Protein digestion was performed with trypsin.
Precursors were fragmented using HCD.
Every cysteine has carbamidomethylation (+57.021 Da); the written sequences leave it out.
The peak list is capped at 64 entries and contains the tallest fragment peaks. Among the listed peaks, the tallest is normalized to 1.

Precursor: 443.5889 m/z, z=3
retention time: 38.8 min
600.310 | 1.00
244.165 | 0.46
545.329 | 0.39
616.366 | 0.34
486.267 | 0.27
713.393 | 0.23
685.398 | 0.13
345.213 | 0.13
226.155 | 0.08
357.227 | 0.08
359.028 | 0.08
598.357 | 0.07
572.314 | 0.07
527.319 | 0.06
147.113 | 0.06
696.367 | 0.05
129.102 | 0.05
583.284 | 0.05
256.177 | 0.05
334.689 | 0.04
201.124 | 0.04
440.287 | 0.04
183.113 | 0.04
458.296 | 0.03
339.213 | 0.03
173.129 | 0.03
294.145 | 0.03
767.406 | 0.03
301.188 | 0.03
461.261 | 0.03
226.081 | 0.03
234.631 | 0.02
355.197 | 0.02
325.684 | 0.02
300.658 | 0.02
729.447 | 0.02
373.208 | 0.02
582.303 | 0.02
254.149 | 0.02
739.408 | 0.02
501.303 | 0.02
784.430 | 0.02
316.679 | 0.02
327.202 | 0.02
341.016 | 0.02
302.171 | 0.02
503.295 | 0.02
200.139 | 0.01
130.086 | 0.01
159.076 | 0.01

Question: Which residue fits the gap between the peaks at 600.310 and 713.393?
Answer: Observed difference: 113.083. Matching residue: leucine or isoleucine (L/I). Residue mass: 113.084.

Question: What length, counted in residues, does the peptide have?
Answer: 12 residues in total.

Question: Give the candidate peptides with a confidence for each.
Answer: RVTENLASLTPK (99%)

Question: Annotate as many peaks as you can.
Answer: {"y1": 147.113, "y2": 244.165, "y3": 345.213, "y4": 458.296, "y5": 545.329, "y6": 616.366, "y7": 729.447, "b2": 256.177, "b3": 357.227, "b4": 486.267, "b5": 600.310, "b5²⁺": 300.658, "b6": 713.393, "b7": 784.430, "y1-H2O": 129.102, "y1-NH3": 130.086, "y2-H2O": 226.155, "y3-H2O": 327.202, "y4-H2O": 440.287, "y5-H2O": 527.319, "y6-H2O": 598.357, "b3-H2O": 339.213, "b4-H2O²⁺": 234.631, "b5-H2O": 582.303, "b5-NH3": 583.284, "b6-NH3": 696.367, "b7-NH3": 767.406, "a5": 572.314, "a6": 685.398, "internal-AS": 159.076, "internal-VT-CO": 173.129, "internal-VT-H2O": 183.113, "internal-VT": 201.124, "internal-SLT": 302.171, "internal-ASLT": 373.208}

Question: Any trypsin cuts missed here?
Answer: No cut occurred after R1, so the count is 1.